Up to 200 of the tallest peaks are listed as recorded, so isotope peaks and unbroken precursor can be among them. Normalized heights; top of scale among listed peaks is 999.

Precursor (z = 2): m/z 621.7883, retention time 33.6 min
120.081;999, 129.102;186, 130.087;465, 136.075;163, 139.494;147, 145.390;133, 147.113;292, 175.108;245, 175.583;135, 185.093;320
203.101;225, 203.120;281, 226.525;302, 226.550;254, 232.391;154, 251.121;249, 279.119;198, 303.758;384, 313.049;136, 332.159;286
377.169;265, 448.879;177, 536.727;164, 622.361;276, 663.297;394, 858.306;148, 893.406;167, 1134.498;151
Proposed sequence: TTFMVASQDDK
Certainty: very strong
Runners-up: n/a
PTMs: none; Precursor error: +1.8 ppm; Share of listed intensity explained: 59%; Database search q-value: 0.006; Order not fixed by the main ion series: M4-V5, A6-Q8
Fragment assignments:
120.08: imm(F)
129.10: y1-H2O
130.09: y1-NH3
147.11: y1
175.11: a2
185.09: b2-H2O
203.10: b2
251.12: FM-CO internal
279.12: FM internal
332.16: b3-H2O
377.17: y3
663.30: y6
893.41: y8

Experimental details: Sample origin: Drosophila melanogaster. The study asks how Drosophila Neuroligin 2 (DNlg2) controls F-actin assembly at the neuromuscular junction. Mass spectrometry was used to find DNlg2-interacting proteins. One experiment used GFP-Trap pull-down of EGFP-tagged DNlg2 against a GFP-only control. The other used GST pull-downs of the extracellular and intracellular DNlg2 fragments incubated with adult fly head lysate. Pull-down of protein complexes from Drosophila adult head lysates with GFP-Trap agarose or GST antibody plus Protein A/G agarose; trypsin digestion; LC-MS/MS on Q Exactive; searched against UniProt Drosophila proteins. Recorded for this sample: extract: affinity pull-down. Proteins were proteolysed with trypsin. Fragmentation was carried out by HCD, with Q Exactive as the instrument.